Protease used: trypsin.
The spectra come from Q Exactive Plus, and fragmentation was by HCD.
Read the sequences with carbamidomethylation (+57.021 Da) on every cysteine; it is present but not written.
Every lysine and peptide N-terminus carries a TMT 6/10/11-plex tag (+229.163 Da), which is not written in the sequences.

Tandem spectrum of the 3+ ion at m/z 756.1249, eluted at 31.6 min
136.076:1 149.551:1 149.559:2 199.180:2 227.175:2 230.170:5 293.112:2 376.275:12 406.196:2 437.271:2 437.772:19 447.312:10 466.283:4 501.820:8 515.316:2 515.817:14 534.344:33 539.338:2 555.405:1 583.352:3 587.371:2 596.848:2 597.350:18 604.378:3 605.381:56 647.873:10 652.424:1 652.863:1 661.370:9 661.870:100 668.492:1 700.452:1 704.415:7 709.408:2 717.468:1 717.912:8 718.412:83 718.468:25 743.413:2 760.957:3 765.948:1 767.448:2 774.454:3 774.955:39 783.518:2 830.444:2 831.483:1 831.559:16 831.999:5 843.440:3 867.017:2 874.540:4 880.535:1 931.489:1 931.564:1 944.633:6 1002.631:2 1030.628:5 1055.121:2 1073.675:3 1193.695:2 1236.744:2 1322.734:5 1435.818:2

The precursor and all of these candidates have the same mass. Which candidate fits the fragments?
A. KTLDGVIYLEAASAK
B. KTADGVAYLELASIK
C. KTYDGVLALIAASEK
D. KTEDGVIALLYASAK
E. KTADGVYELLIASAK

KTADGVYELLIASAK, choice E. Ion types: b and y; matched: 6 for A, 11 for B, 1 for C, 6 for D and 22 for E.

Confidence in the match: firm, 99%
Ion assignments: 376.275 is y1, 447.312 is y2, 534.344 is y3, 605.381 is y4, 718.468 is y5, 944.633 is y7, 1073.675 is y8, 1236.744 is y9, 874.540 is b4, 437.772 is b4++, 931.564 is b5, 466.283 is b5++, 1030.628 is b6, 515.817 is b6++, 1193.695 is b7, 597.350 is b7++, 1322.734 is b8, 661.870 is b8++, 1435.818 is b9, 718.412 is b9++, 774.955 is b10++, 867.017 is b12++, 587.371 is y4-H2O, 700.452 is y5-H2O, 652.863 is b8-H2O++, 709.408 is b9-H2O++, 765.948 is b10-H2O++, 1002.631 is a6, 199.180 is int LL-CO, 227.175 is int LL, 293.112 is int YE, 406.196 is int YEL, 136.076 is imm. Y, 230.170 is whole tag